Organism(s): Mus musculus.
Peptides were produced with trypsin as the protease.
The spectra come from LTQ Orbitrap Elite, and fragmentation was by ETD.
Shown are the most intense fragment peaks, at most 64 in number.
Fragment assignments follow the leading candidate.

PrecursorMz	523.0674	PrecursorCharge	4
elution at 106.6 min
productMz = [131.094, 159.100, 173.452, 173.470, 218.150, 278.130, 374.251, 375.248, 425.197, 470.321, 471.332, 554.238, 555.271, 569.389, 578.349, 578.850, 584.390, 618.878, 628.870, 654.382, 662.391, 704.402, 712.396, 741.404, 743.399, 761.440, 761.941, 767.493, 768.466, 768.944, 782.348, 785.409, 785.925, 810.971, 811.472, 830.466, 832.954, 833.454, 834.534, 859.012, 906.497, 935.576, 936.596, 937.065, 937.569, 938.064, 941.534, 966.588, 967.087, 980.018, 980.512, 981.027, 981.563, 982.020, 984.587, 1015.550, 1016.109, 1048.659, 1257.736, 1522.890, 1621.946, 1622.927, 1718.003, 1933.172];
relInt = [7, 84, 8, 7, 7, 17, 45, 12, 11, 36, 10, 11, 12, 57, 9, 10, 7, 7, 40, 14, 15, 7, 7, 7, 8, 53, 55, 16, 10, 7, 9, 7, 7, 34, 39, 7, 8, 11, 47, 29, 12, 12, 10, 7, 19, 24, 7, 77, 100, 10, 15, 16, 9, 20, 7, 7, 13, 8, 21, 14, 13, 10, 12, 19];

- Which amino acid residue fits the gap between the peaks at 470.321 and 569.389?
  Here the gap is 99.068, a match for valine (V) with its residue mass of 99.068.

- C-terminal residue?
  Arginine (R)

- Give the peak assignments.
  967.087 → c(18)++ M+1
159.100 → z(1)
966.588 → c(18)++
569.389 → z(5)
761.941 → c(14)++ M+1
761.440 → c(14)++
834.534 → c(7)
374.251 → c(3)
628.870 → z(12)++
811.472 → c(15)++ M+1
470.321 → z(4)
810.971 → c(15)++
859.012 → z(16)++
1257.736 → z(12)+H
767.493 → z(7)
662.391 → c(12)++
1522.890 → y(14)
935.576 → c(8)
471.332 → z(4)+H
578.850 → z(11)++ M+1
578.349 → z(11)++
1048.659 → c(9)
937.065 → z(17)++
584.390 → c(5)
218.150 → c(2)
618.878 → c(11)++

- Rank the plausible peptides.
  LSRLPLHTLTSSTPVVLVR
ID confidence: confident, 99%

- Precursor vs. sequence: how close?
  That is an error of -0.7 ppm, since the calculated m/z is 523.0678.